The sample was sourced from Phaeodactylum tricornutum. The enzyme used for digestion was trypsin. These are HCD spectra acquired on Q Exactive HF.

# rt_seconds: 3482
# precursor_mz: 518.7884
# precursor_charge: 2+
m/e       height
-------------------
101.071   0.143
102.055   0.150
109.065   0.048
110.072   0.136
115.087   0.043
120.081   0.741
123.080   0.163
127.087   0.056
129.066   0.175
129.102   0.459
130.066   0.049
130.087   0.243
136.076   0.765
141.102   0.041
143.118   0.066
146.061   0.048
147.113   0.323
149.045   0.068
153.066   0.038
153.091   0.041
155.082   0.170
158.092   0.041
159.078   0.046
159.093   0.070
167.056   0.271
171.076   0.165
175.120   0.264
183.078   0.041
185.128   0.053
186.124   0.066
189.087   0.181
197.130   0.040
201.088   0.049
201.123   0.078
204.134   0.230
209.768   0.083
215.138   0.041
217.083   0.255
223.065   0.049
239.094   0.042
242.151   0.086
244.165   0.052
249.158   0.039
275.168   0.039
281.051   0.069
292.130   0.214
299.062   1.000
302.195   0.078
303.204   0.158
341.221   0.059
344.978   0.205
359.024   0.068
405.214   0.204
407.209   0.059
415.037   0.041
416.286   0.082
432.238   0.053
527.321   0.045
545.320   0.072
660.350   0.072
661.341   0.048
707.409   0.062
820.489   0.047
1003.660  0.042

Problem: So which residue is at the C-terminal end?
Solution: Lysine [K].

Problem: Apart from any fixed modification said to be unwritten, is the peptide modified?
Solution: Nope.

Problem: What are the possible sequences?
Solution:
#1 TDLYQLVGK (99%)

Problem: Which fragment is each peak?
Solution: 147.113 [y1+], 204.134 [y2+], 303.204 [y3+], 416.286 [y4+], 707.409 [y6+], 820.489 [y7+], 217.083 [b2+], 129.102 [y1-H2O+], 130.087 [y1-NH3+], 186.124 [y2-H2O+], 527.321 [y5-NH3+], 189.087 [a2+], 341.221 [internal-QLV], 405.214 [internal-LYQ], 101.071 [imm. Q], 136.076 [imm. Y]

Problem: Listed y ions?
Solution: y1, y2, y3, y4, y6 and y7.

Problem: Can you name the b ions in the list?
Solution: b2.

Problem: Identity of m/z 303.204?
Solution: The identity of the m/z 303.204 peak is y3+: the last 3 residues (VGK), charge 1+.

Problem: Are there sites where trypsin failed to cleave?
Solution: It has none.